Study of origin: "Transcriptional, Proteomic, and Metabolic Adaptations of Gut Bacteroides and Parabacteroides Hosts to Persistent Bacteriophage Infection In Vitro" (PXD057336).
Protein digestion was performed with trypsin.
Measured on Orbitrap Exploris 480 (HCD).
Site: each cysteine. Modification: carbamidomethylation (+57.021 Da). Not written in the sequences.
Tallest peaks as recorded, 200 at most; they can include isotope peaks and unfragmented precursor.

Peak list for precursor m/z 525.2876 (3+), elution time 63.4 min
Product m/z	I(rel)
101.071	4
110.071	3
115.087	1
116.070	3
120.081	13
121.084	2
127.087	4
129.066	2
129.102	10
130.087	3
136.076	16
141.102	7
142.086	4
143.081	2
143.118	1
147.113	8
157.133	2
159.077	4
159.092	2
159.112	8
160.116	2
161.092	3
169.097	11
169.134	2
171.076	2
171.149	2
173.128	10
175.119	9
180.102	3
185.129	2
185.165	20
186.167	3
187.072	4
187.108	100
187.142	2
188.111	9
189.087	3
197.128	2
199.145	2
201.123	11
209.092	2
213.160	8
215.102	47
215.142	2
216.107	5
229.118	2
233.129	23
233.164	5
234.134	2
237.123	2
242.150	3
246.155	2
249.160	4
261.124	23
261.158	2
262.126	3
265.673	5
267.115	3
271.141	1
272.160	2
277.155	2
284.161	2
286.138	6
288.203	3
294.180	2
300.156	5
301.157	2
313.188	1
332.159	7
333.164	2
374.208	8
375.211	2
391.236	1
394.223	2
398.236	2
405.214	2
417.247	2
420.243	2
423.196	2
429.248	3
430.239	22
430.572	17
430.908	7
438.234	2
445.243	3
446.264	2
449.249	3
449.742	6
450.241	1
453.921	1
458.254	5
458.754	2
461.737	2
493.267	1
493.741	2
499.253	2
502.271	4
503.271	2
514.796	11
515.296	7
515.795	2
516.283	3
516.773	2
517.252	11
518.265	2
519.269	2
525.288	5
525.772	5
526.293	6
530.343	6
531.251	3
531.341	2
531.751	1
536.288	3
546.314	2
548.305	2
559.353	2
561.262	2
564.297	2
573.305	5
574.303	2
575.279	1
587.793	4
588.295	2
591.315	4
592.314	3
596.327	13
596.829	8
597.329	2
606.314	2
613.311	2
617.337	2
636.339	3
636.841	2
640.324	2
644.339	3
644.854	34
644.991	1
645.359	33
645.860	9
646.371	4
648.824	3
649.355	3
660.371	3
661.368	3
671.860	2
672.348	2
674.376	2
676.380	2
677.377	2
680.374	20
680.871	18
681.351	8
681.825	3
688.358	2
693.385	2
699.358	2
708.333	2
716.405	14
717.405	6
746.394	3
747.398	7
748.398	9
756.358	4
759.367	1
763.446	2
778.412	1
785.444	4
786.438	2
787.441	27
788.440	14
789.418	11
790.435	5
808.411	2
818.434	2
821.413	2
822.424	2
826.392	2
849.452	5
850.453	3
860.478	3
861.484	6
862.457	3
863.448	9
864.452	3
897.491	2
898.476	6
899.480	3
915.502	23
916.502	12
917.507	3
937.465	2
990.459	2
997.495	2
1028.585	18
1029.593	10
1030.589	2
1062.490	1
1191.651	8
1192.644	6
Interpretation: DVAPYLQAADNKLR
Confidence: 90%
Competing matches: -
Monoisotopic mass: 1572.8260 Da
Mass error: +9.5 ppm
Explained intensity: 63%
Residues whose order the peaks leave open: D1-V2, A9-D10, N11-K12
Peak assignments: 101.071 immonium Q, 115.087 int AA-CO, 136.076 immonium Y, 141.102 int AP-CO, 143.081 int AA, 159.077 int AD-CO, 169.097 int AP, 175.119 y1, 187.072 int AD, 187.108 a2, 188.111 a2 M+1, 215.102 b2, 216.107 b2 M+1, 233.129 int PY-CO, 234.134 int PY-CO M+1, 242.150 int LQ, 249.160 int YL-CO, 261.124 int PY, 262.126 int PY M+1, 265.673 y4++, 271.141 int QAA, 277.155 int YL, 286.138 b3, 288.203 y2, 313.188 int LQA, 332.159 int APY, 333.164 int APY M+1, 374.208 int PYL, 375.211 int PYL M+1, 394.223 y7++, 405.214 int YLQ, 430.239 y11+++, 430.572 y11+++ M+1, 430.908 y11+++ M+2, 445.243 int APYL, 449.249 y8-H2O++, 449.742 y8-NH3++, 450.241 y8-NH3++ M+1, 458.254 y8++, 458.754 y8++ M+1, 514.796 y9++, 515.296 y9++ M+1, 515.795 y9++ M+2, 530.343 y4, 531.341 y4 M+1, 573.305 int PYLQA, 596.327 y10++, 596.829 y10++ M+1, 597.329 y10++ M+2, 636.339 y11-NH3++, 636.841 y11-NH3++ M+1, 644.339 int PYLQAA, 644.854 y11++, 645.359 y11++ M+1, 645.860 y11++ M+2, 671.860 y12-NH3++, 680.374 y12++, 680.871 y12++ M+1, 716.405 y6, 717.405 y6 M+1, 787.441 y7, 788.440 y7 M+1, 897.491 y8-H2O, 898.476 y8-NH3, 899.480 y8-NH3 M+1, 915.502 y8, 916.502 y8 M+1, 917.507 y8 M+2, 1028.585 y9, 1029.593 y9 M+1, 1030.589 y9 M+2, 1191.651 y10